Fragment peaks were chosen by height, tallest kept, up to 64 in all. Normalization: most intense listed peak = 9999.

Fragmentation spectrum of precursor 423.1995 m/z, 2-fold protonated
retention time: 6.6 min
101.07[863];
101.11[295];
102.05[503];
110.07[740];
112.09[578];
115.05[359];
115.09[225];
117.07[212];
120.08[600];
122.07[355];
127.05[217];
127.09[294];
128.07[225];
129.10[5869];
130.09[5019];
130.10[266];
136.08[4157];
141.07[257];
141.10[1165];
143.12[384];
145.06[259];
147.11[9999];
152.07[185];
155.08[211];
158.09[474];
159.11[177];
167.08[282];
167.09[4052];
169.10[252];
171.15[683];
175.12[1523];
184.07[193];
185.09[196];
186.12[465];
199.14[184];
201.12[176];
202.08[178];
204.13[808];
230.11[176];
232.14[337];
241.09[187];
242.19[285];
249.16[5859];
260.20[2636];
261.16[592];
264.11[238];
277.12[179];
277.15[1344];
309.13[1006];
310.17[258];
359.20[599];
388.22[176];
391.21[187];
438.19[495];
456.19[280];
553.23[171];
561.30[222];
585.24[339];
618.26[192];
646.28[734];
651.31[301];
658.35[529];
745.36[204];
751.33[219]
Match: (+57.02)-HNFEGGK
Certainty: likely
Other possibilities: H(+57.02)NFEGGK (unlikely)
The peaks do not settle the modification site.
Ion assignments, assuming the first: 101.11 is immonium K, 102.05 is immonium E, 110.07 is immonium H, 120.08 is immonium F, 129.10 is y1-H2O, 130.09 is y1-NH3, 147.11 is y1, 167.09 is a1, 186.12 is y2-H2O, 204.13 is y2, 261.16 is y3, 309.13 is b2, 438.19 is b3-H2O, 456.19 is b3, 585.24 is b4, 651.31 is y6

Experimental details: The peptides result from digestion with trypsin. Instrument = Q Exactive HF; fragmentation = HCD.